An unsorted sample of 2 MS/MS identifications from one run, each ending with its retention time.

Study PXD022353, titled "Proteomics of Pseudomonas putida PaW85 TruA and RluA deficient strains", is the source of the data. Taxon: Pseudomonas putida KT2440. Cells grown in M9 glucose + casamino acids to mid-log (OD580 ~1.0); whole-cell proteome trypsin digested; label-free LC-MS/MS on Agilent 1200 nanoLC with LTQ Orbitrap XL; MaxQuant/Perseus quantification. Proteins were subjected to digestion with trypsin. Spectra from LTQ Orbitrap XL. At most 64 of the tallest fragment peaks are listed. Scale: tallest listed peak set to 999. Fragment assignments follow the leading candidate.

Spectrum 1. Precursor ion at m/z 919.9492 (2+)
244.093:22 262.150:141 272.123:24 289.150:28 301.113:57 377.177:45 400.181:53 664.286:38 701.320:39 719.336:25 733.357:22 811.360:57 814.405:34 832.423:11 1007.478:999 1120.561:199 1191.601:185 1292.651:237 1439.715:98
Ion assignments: y2 at 262.150 | y3 at 377.177 | y6 at 664.286 | y7 at 811.360 | y9 at 1007.478 | y10 at 1120.561 | y11 at 1191.601 | y12 at 1292.651 | y13 at 1439.715 | b3 at 272.123 | b4 at 400.181 | b7 at 719.336 | b8 at 832.423 | b7-H2O at 701.320 | b8-H2O at 814.405 | DQ internal at 244.093 | GDQ internal at 301.113
Best hit: VGDQFTALPVFATDDSR (almost certain)
RT: 187.9 min

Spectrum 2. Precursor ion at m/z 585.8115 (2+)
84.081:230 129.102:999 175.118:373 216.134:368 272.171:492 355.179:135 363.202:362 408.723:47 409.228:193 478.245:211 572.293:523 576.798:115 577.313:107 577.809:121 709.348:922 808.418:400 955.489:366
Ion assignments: y1 at 175.118 | y2 at 272.171 | y3 at 409.228 | y4 at 572.293 | y5 at 709.348 | y5^2 at 355.179 | y6 at 808.418 | y7 at 955.489 | y7^2 at 478.245 | b2 at 216.134 | b3 at 363.202 | p-H2O^2 at 576.798 | imm. K-NH3 at 84.081
Best hit: SKFVHYHPR (almost certain)
RT: 34.3 min